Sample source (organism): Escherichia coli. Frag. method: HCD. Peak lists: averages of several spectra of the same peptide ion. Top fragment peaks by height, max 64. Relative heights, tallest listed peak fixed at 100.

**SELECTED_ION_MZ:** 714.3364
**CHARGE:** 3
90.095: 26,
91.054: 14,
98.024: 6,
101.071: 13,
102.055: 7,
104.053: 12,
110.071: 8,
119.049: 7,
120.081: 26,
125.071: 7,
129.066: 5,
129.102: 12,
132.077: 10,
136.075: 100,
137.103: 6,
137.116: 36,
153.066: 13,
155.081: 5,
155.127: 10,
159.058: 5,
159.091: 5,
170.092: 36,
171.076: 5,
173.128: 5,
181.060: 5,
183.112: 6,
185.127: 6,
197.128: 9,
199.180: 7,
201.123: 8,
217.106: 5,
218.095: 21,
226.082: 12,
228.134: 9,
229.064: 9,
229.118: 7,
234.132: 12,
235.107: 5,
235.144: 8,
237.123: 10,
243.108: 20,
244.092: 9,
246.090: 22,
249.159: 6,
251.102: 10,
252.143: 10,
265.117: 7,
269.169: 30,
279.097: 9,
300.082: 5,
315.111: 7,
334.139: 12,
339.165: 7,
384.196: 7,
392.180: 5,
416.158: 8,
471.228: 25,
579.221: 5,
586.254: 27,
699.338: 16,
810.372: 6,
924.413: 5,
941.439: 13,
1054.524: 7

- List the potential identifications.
  NMSTYVDYIINQIDSDNK[+8.0142]
How sure: 99%

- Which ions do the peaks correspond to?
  [(101.071, "Q immonium"), (104.053, "M immonium"), (136.075, "Y immonium"), (137.116, "y1-H2O"), (155.127, "y1"), (201.123, "internal ID-CO"), (218.095, "a2"), (228.134, "internal IN"), (229.064, "b2-NH3"), (229.118, "internal ID"), (237.123, "internal TY-CO"), (243.108, "internal NQ"), (246.090, "b2"), (251.102, "internal DY-CO"), (252.143, "y2-NH3"), (265.117, "internal TY"), (269.169, "y2"), (279.097, "internal DY"), (315.111, "b3-H2O"), (384.196, "y3"), (392.180, "internal DYI"), (416.158, "b4-H2O"), (471.228, "y4"), (579.221, "b5-H2O"), (586.254, "y5"), (699.338, "y6"), (810.372, "y7-NH3"), (924.413, "y8-NH3"), (941.439, "y8"), (1054.524, "y9")]

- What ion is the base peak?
  That peak, m/z 136.075, is Y immonium: the immonium ion of tyrosine.